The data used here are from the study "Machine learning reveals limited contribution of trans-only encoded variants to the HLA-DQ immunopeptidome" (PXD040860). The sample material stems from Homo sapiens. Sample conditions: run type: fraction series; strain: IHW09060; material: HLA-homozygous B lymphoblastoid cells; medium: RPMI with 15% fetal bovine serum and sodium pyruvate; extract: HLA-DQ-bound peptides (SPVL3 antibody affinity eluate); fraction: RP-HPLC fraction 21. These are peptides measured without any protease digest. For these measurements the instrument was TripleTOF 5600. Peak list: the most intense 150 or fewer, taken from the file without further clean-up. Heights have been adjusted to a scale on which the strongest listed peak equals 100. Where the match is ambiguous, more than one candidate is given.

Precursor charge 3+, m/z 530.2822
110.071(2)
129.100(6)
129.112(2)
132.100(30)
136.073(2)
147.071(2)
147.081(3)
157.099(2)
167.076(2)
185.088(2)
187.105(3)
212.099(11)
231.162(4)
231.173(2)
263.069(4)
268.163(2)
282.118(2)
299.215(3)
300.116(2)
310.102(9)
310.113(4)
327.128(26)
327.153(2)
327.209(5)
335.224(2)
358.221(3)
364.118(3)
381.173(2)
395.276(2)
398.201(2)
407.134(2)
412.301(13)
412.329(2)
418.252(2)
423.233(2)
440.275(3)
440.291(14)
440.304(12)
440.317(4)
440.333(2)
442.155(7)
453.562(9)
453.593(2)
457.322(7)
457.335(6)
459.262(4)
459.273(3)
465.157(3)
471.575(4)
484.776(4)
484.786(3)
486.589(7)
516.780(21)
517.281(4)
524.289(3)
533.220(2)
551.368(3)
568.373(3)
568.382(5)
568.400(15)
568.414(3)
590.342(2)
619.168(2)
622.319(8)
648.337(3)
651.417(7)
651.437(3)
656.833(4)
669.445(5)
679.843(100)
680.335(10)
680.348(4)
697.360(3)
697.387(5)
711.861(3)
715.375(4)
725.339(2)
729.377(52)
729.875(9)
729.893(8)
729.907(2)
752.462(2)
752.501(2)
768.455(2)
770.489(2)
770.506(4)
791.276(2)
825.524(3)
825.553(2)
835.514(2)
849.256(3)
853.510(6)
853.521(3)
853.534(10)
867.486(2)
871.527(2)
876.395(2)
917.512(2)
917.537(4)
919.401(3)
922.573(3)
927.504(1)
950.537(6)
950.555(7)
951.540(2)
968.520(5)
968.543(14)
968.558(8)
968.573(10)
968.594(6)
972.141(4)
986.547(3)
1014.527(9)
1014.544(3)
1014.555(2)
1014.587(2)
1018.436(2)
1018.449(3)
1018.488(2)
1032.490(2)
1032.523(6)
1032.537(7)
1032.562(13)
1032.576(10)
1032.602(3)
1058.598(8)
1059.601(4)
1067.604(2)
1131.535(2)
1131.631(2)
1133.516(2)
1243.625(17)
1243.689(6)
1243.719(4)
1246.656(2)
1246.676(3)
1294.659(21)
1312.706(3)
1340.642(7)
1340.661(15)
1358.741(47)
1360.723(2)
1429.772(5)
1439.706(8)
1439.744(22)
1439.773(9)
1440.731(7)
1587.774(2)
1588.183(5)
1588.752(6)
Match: RGLLKTTM(ox)DPNDVI
Conf.: very high, 99%
Close rivals: none in contention
Mass error: -2.7 ppm | Organism: Homo sapiens | Measured neutral mass: 1587.825 Da | Order not fixed by the main ion series: R1-L3, P10-N11
Peak labels:
ion	m/z
b12(2+)	679.84
b13(2+)	729.38
y12-NH3	1358.74
y1	132.10
internal-DPN	327.13
b13-H2O	1439.74
b9(2+)	516.78
b11	1243.63
b5	568.40
b12-H2O	1340.66
a4	412.30
b9	1032.56
b4	440.30
b8-CH4SO	853.53
b12(2+) 13C	680.34
b13(2+) 13C	729.88
b9-CH4SO	968.56
b11(2+)	622.32
internal-DPND	442.16
b13-H2O 13C	1440.73
b3	327.21
b6	669.45
b8	917.54
b9(2+) 13C	517.28
b7	770.51
b8(2+)	459.26
y2	231.16
b12(2+) 13C	680.35
internal-M(ox)D	263.07
a3	299.22
internal-TM(ox)D	364.12
b9-H2O	1014.54
b5-NH3	551.37
precursor-H2O(3+)	524.29
b6-H2O	651.44
b7-H2O	752.46
b6(2+)	335.22
y10-H2O	1131.54
a1	129.11